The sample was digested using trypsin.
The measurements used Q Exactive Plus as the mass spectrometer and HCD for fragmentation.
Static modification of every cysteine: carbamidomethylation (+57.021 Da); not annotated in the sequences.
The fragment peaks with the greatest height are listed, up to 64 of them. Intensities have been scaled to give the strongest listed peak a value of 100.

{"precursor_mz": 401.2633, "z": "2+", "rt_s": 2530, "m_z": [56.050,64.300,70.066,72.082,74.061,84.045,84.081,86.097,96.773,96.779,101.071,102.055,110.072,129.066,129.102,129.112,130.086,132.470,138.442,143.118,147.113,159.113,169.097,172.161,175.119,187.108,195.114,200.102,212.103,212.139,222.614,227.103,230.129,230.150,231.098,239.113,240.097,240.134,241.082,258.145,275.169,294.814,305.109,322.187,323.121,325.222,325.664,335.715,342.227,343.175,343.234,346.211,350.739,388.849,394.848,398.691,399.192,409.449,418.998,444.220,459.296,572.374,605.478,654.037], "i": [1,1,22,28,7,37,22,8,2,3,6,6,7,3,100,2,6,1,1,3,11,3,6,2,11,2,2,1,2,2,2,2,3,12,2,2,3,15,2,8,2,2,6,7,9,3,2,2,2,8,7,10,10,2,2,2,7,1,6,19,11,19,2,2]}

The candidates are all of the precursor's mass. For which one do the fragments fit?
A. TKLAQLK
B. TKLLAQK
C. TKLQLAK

Choice B (TKLLAQK). The counts of b and y ions that match are 6 for A, 8 for B and 6 for C.

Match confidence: 0.99
Assignments:
74.06,a1+
84.05,Imm-Q-NH3
84.08,Imm-K-NH3
86.10,Imm-L/I
101.07,Imm-Q
129.10,y1-H2O+
130.09,y1-NH3+
147.11,y1+
212.14,b2-H2O+
230.15,b2+
258.15,y2-NH3+
275.17,y2+
325.22,b3-H2O+
342.23,y6-NH3++
343.23,b3+
346.21,y3+
350.74,y6++
459.30,y4+
572.37,y5+